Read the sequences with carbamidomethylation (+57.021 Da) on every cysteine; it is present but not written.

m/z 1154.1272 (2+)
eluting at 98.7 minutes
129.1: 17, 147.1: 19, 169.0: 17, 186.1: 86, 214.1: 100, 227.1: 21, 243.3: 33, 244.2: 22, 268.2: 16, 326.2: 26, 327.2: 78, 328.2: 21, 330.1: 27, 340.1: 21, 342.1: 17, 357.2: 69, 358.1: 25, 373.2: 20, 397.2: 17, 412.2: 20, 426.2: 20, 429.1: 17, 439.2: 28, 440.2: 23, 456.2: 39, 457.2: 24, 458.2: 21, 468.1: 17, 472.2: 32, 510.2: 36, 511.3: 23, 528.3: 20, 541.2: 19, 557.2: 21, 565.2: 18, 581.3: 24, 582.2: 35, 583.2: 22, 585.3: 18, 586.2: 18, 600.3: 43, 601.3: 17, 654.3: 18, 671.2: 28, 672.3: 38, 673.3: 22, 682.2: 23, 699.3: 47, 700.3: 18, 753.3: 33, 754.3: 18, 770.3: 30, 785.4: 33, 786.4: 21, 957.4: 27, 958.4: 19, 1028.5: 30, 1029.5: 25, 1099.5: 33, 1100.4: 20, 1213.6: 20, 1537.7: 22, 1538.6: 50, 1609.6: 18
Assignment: NVLESGVAPEVLAAGDISIDPLK
Confidence in the match: high
Mass error: +1.3 ppm; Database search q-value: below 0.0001; From protein: Uncharacterized protein (SPN3US_0127, G5DEM0); Location: 10-32; Organism: Salmonella phage
Marked peaks: 147.1 y1 +K, 357.2 y3 +PL, 472.2 y4 +D, 585.3 y5 +I, 672.3 y6 +S, 785.4 y7 +I, 957.4 y9 +GD, 1028.5 y10 +A, 1099.5 y11 +A, 1537.7 y15, 214.1 b2 +NV, 327.2 b3 +L, 456.2 b4 +E, 600.3 b6 +SG, 699.3 b7 +V, 770.3 b8 +A, 129.1 y1-H2O, 340.1 y3-NH3, 654.3 y6-H2O, 541.2 y11-H2O(2+), 439.2 b4-NH3, 582.2 b6-H2O, 682.2 b7-NH3, 753.3 b8-NH3, 186.1 a2, 671.2 a7, 601.3 b6 isotope, 673.3 y6 isotope, 700.3 b7 isotope, 754.3 b8-NH3 isotope, 786.4 y7 isotope, 958.4 y9 isotope, 1029.5 y10 isotope, 1100.4 y11 isotope

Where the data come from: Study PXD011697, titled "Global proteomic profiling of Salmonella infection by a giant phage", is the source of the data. This sample is of Salmonella phage SPN3US origin. Sample details: material: cells; medium: M9CA medium with glucose. Peptides were produced with trypsin as the protease. Spectra from Orbitrap Fusion Lumos. Fragment tolerance: 0.5 m/z.